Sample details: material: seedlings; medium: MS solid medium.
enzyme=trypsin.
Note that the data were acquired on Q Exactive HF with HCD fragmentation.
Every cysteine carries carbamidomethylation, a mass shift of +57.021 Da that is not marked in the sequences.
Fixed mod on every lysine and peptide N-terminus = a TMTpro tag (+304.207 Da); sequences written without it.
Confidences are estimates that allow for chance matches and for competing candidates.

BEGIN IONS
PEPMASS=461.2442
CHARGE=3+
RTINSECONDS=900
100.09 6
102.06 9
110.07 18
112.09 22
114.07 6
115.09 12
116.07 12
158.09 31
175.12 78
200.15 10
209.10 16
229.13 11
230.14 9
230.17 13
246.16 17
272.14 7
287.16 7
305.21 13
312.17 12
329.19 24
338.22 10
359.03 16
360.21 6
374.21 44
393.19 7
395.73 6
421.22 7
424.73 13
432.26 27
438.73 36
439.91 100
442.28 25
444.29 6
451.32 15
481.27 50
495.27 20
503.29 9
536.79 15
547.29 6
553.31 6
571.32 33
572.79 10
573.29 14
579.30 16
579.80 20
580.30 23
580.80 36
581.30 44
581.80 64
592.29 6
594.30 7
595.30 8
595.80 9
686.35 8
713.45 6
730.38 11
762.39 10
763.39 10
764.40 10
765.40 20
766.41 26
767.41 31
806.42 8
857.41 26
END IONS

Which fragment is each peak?
102.06 [imm. E] | 112.09 [imm. R-NH3] | 158.09 [y1-NH3] | 175.12 [y1] | 229.13 [y2-NH3] | 246.16 [y2] | 305.21 [tag ion] | 329.19 [y3-CH4SO] | 374.21 [b4 2+] | 393.19 [y3] | 438.73 [b5 2+] | 439.91 [prec-CH4SO 3+] | 442.28 [y4-CH4SO] | 495.27 [b6 2+] | 571.32 [y5-CH4SO] | 595.30 [b8-H2O 2+] | 595.80 [b8-H2O 2+ M+1] | 686.35 [y6-CH4SO] | 730.38 [b4-NH3] | 857.41 [y8-CH4SO]

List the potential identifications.
RGNDEIM[Oxidation]AR
Estimated confidence: 99%

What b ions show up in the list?
b4, b5 and b6.

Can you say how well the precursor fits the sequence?
Calc. m/z 461.2441, error +0.2 ppm.

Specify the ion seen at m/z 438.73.
Peak at m/z 438.73, assigned b5 2+: the first 5 residues (RGNDE), charge 2+.